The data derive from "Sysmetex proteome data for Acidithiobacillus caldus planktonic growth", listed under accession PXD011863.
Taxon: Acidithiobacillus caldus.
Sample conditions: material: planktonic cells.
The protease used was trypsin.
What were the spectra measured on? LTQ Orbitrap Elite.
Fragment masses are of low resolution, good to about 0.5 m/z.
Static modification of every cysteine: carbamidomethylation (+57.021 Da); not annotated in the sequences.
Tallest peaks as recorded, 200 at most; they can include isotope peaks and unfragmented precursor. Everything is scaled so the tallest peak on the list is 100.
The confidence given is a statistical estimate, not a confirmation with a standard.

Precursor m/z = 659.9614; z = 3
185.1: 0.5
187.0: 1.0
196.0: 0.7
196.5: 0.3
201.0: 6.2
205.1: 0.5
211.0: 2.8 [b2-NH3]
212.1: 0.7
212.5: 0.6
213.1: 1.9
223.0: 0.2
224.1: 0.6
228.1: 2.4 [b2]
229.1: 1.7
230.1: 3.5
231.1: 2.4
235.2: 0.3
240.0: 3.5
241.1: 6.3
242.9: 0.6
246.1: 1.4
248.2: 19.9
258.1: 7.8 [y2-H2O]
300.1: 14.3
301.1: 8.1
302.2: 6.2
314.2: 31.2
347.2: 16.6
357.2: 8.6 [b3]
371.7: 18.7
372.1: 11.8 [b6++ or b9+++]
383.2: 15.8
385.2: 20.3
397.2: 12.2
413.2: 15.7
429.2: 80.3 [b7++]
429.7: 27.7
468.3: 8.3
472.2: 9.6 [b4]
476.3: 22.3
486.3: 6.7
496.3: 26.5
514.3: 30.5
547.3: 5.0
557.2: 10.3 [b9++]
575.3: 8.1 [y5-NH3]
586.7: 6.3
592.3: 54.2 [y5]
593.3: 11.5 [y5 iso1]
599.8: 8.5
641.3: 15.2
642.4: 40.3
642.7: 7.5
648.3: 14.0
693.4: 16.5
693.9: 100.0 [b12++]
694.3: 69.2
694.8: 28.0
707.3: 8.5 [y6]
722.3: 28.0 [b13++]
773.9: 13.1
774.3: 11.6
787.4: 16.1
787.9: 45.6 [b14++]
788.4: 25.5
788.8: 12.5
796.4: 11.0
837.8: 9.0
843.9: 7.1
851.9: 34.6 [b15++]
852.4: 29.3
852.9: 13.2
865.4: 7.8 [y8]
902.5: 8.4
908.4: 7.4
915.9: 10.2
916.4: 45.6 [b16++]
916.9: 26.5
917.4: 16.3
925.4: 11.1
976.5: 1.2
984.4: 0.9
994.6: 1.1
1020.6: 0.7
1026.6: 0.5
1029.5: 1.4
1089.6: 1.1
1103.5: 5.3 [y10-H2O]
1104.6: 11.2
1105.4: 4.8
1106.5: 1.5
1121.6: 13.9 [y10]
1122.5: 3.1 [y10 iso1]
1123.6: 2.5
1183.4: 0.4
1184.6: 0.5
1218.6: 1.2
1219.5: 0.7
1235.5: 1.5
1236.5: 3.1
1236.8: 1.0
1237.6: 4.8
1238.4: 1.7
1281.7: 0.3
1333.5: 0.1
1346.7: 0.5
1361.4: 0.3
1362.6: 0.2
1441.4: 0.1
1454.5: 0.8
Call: AREN[Deamidated]RDNQQSADGMQEK
Match probability: 30%
Close rivals: ARENRDN[Deamidated]QQSADGMQEK (prob. 30%); ARENRDNQQ[Deamidated]SADGMQEK (prob. 25%); ARENRDNQ[Deamidated]QSADGMQEK (prob. 10%)
Same sequence; the site is what is uncertain.
Protein's organism: Acidithiobacillus caldus; Observed mass: 1976.862 Da